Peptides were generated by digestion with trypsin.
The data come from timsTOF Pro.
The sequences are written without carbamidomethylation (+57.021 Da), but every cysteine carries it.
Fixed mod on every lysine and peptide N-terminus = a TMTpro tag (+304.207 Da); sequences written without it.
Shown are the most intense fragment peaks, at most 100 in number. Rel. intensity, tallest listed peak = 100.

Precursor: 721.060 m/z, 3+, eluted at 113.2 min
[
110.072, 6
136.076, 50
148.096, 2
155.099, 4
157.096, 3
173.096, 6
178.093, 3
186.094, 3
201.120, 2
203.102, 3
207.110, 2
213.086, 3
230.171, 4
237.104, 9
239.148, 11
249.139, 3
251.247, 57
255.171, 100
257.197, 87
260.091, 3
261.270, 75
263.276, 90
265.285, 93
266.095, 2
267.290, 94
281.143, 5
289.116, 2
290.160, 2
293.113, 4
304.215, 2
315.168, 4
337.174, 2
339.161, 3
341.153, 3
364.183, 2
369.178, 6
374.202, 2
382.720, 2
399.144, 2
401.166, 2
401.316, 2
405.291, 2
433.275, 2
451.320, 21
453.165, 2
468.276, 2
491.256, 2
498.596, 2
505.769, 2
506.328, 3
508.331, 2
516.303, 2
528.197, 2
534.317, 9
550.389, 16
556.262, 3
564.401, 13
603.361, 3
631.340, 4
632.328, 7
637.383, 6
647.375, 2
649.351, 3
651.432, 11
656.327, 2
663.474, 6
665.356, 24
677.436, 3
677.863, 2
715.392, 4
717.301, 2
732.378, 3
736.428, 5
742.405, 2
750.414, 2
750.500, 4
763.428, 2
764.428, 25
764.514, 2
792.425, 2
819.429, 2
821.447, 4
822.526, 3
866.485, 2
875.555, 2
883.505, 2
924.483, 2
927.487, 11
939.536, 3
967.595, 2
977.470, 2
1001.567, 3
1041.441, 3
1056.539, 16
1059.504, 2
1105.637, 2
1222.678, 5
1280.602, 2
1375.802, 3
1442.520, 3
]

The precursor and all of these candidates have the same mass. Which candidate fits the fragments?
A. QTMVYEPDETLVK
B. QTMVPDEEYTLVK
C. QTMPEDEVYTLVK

The answer is A, QTMVYEPDETLVK. A count of matched b and y ions gives 11 for A, 8 for B and 7 for C.

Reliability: very high
Marked peaks:
immonium Y: 136.076
b1: 433.275
y1: 451.320
a2: 506.328
b2-H2O: 516.303
b2: 534.317
y2: 550.389
y3: 663.474
b3: 665.356
precursor-NH3+++: 715.392
a4: 736.428
b4: 764.428
y4: 764.514
y5-H2O: 875.555
b5: 927.487
b6: 1056.539
y7: 1105.637